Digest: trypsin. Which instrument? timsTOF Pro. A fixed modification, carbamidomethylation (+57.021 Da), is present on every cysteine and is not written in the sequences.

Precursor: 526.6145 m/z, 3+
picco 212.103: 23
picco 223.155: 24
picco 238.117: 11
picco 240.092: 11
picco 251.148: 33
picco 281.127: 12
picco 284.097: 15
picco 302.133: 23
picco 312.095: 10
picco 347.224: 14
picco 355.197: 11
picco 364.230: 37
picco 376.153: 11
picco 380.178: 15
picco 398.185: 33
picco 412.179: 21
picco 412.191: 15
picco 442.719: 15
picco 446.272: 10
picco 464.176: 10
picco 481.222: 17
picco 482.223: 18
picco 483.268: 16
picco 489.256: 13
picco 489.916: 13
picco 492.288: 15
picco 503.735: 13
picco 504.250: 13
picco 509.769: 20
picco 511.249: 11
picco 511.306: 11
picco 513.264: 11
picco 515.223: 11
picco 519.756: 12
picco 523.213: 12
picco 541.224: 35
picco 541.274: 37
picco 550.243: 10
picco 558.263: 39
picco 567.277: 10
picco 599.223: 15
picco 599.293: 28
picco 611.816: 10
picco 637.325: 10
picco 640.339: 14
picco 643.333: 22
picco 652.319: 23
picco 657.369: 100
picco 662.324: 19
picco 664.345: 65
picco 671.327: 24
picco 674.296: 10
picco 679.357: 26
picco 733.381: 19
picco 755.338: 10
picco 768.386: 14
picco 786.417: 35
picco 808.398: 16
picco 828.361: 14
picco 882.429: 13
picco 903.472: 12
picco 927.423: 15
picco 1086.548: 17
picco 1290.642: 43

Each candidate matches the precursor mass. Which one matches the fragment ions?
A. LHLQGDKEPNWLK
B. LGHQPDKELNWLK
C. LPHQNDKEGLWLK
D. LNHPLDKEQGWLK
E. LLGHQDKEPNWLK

A, which is LHLQGDKEPNWLK. The b and y ions that match come to 9 for A, 2 for B, 1 for C, 1 for D and 5 for E.

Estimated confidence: 99%
Annotation:
  446.272 y3
  657.369 y5
  786.417 y6
  1086.548 y9
  251.148 b2
  364.230 b3
  492.288 b4
  664.345 b6
  509.769 b9^2
  640.339 y5-NH3
  768.386 y6-H2O
  599.293 y10-NH3^2
  903.472 b8-H2O
  558.263 b10-NH3^2
  223.155 a2
  355.197 internal KEP